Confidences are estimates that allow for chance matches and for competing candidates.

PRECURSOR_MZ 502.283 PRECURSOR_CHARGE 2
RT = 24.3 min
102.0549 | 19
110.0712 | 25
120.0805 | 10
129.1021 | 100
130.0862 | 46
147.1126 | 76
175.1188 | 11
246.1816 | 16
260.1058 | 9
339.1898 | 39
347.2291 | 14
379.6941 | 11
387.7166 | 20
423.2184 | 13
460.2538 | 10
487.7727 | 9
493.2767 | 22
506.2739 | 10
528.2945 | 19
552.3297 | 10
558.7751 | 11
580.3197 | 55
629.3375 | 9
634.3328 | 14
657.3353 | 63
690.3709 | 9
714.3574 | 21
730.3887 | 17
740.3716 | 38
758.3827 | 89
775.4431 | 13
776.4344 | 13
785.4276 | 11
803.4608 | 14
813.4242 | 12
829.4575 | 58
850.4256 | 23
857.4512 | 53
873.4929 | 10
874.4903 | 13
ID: (-17.03)-QRFLETVK (confidence 0.99)
Modifications: cyclisation to pyroglutamate on the N-terminus | Formula: C46H74N12O13 | Intensity explained: 64% | From protein: 30S ribosomal protein S1 (Amuc_0247, B2UME1) | Location: 177-184
Fragment matches:
102.0549 | 19 imm. E
110.0712 | 25 ?
120.0805 | 10 imm. F
129.1021 | 100 y1-H2O
130.0862 | 46 y1-NH3
147.1126 | 76 y1
175.1188 | 11 ?
246.1816 | 16 y2
260.1058 | 9 ?
339.1898 | 39 ?
347.2291 | 14 y3
379.6941 | 11 b6^2
387.7166 | 20 ?
423.2184 | 13 ?
460.2538 | 10 ?
487.7727 | 9 ?
493.2767 | 22 precursor-H2O^2
506.2739 | 10 ?
528.2945 | 19 b4
552.3297 | 10 ?
558.7751 | 11 ?
580.3197 | 55 ?
629.3375 | 9 a5
634.3328 | 14 ?
657.3353 | 63 b5
690.3709 | 9 ?
714.3574 | 21 ?
730.3887 | 17 a6
740.3716 | 38 b6-H2O
758.3827 | 89 b6
775.4431 | 13 ?
776.4344 | 13 ?
785.4276 | 11 ?
803.4608 | 14 ?
813.4242 | 12 ?
829.4575 | 58 a7
850.4256 | 23 ?
857.4512 | 53 b7
873.4929 | 10 ?
874.4903 | 13 ?

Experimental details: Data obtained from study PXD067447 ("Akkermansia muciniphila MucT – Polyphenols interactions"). Source species: Akkermansia muciniphila ATCC BAA-835. The sample: strain: MucT (ATCC BAA-835); material: cells; medium: basal medium; treatment: vehicle control; time: 21 h. Proteins were subjected to digestion with trypsin. Instrument and fragmentation method: Orbitrap Exploris 480, HCD.